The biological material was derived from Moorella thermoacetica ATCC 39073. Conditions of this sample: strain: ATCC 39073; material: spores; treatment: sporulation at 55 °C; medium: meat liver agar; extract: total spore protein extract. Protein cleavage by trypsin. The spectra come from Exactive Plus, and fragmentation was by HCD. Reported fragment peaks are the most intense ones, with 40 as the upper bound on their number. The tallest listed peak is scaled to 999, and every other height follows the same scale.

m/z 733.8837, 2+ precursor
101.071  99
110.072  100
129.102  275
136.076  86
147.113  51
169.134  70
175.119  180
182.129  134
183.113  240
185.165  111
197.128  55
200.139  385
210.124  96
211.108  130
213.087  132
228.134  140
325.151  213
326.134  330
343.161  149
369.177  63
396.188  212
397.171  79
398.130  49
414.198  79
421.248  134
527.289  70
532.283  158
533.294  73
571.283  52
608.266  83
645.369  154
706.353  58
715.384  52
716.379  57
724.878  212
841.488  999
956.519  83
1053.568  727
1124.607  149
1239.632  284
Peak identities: y1 175.119, y5 532.283, y6 645.369, y8 841.488, y8(2+) 421.248, y9 956.519, y10 1053.568, y10(2+) 527.289, y11 1124.607, y12 1239.632, b2 228.134, b3 343.161, b4 414.198, b2-H2O 210.124, b2-NH3 211.108, b3-H2O 325.151, b3-NH3 326.134, b4-H2O 396.188, b4-NH3 397.171, b6-H2O 608.266, a1 101.071, a2 200.139, precursor-H2O(2+) 724.878, int PV-CO 169.134, int PV 197.128, int PD 213.087
Best hit: QVDAPDPVLSQAAR
Reliability: 99%
Modified residues: none
Molecular formula: C62H103N19O22
Calculated mass: 1465.7525 Da
Cleavages seen: 8 of 13
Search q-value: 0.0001